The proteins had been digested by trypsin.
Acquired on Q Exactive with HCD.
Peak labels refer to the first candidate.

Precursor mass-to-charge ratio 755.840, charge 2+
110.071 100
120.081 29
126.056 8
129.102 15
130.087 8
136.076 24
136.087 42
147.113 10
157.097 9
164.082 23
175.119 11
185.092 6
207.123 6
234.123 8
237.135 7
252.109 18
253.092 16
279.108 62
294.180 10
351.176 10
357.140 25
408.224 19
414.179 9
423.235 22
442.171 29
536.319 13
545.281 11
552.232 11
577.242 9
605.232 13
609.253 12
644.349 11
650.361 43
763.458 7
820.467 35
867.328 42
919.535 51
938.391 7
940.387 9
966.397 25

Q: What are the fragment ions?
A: 147.11 [y1]; 294.18 [y2]; 408.22 [y3]; 545.28 [y4]; 644.35 [y5]; 164.08 [b1]; 279.11 [b2]; 442.17 [b3]; 605.23 [b4]; 867.33 [b6]; 966.40 [b7]; 552.23 [b8²⁺]; 609.25 [b9²⁺]; 129.10 [y1-H2O]; 130.09 [y1-NH3]; 136.09 [a1]; 414.18 [a3]; 577.24 [a4]; 237.14 [internal VH]; 252.11 [internal HN]; 351.18 [internal VHN]; 110.07 [Imm-H]; 120.08 [Imm-F]; 136.08 [Imm-Y]

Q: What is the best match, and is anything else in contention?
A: [+26.0157]-HDYYFDVHNFK, probability 85%

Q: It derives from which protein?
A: Larval serum protein 2 (Lsp2, Q24388), residues 675 to 685.

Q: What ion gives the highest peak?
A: m/z 110.071, ion Imm-H, the immonium ion of histidine.